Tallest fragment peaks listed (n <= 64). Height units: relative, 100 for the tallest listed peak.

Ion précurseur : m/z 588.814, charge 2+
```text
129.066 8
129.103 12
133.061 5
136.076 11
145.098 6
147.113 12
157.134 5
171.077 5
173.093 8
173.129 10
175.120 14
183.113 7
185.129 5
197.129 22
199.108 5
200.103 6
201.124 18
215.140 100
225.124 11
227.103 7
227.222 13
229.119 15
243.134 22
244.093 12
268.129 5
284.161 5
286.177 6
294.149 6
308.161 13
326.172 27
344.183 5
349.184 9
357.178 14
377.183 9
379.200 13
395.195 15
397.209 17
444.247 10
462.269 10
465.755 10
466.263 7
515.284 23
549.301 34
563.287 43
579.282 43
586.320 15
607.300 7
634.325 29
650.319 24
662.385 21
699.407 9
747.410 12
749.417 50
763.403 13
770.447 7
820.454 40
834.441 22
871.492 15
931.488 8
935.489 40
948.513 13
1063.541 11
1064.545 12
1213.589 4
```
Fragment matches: 175.120 y1 +R | 349.184 y3 +SS | 462.269 y4 +L | 549.301 y5 +S | 662.385 y6 +L | 749.417 y7 +S | 820.454 y8 +A | 948.513 y9 +Q | 1063.541 y10 +D | 229.119 b2 +LD | 357.178 b3 +Q | 931.488 y9-17 | 465.755 y9-18^2 | 201.124 a2 | 1064.545 y10 iso1
Match: LDQASLSLSSR
P(correct): 99%
Other candidates: nothing close
Modifications: none
Elemental formula: C48H85N15O19
Share of listed intensity explained: 27%
Cleavages seen: 9 of 10
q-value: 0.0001
Neutral mass: 1175.613 Da
Residues whose order the peaks leave open: none
Looks chimeric with: EITSLAPSTMK [z=2] - 147.113 y1 | 243.134 b2 | 344.183 b3 | 379.200 y3 | 563.287 y5 | 634.325 y6 | 747.410 y7 | 834.441 y8 | 935.489 y9

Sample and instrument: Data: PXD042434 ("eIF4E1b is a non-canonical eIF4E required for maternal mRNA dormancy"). Sample organism: Danio rerio. The sample was digested using trypsin. Peptide fragmentation: HCD.